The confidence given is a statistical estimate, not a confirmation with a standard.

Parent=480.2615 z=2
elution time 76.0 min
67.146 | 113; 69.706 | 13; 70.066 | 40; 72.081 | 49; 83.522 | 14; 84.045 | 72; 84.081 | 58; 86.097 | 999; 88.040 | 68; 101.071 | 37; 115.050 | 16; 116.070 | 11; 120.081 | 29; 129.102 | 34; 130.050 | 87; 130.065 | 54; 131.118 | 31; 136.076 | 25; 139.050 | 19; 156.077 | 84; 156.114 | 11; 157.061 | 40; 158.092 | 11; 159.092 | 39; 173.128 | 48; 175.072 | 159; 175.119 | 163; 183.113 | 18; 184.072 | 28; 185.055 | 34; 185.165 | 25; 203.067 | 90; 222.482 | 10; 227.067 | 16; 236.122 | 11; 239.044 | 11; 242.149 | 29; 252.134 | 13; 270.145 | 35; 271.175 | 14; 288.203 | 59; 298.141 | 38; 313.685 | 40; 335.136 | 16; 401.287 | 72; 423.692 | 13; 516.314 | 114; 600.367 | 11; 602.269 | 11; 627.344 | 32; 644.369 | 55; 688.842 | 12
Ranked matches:
1. DSLQDLLR, probability 99%
Modified residues: none
Formula: C40H70N12O15
Precursor error: +0.1 ppm
Share of listed intensity explained: 67%
Cleavages seen: 6 of 7
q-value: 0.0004
Protein's organism: Priestia megaterium
Fragment assignments: 86.10 is imm(L/I), 175.12 is y1, 175.07 is a2, 516.31 is y4, 203.07 is b2, 84.05 is imm(Q-NH3), 401.29 is y3, 88.04 is a1, 288.20 is y2, 644.37 is y5, 313.69 is y5-H2O++, 298.14 is b3-H2O, 101.07 is imm(Q), 185.06 is b2-H2O, 627.34 is y5-NH3, 242.15 is int LQ, 271.18 is y2-NH3, 158.09 is y1-NH3

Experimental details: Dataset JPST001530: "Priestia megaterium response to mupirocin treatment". Organism(s): Priestia megaterium NBRC 15308 = ATCC 14581. Sample conditions: strain: NBRC 15308 (ATCC 14581). Proteins were subjected to digestion with trypsin. The measurements were made on Q Exactive.